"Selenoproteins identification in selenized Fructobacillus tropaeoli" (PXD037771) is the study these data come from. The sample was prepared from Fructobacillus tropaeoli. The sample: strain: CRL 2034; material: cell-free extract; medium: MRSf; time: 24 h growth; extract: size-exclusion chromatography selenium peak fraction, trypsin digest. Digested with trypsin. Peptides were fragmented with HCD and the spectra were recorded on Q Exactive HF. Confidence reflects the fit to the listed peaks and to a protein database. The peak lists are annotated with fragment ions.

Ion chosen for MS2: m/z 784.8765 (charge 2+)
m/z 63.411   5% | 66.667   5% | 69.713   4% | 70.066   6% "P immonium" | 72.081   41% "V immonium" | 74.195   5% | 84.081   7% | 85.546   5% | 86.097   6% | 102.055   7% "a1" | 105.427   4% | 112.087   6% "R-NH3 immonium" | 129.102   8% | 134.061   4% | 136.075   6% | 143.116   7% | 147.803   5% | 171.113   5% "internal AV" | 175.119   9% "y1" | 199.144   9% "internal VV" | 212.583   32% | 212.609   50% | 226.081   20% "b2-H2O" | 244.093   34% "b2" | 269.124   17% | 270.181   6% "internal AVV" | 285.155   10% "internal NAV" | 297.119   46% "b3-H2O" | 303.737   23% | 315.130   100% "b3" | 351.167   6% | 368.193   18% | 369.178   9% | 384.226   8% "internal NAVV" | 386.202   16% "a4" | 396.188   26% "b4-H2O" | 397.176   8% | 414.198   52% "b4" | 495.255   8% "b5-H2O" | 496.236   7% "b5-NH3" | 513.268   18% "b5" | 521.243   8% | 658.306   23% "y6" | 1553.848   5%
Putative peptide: ENAVVVSPDHGGMTR - very strong
Elemental formula: C64H105N21O23S
Matched intensity: 65%
Cleavages seen: 6 of 14
Protein: Ribose-phosphate pyrophosphokinase (prsA, A0A3F3HGJ3)
Species: Fructobacillus tropaeoli
Measured neutral mass: 1567.738 Da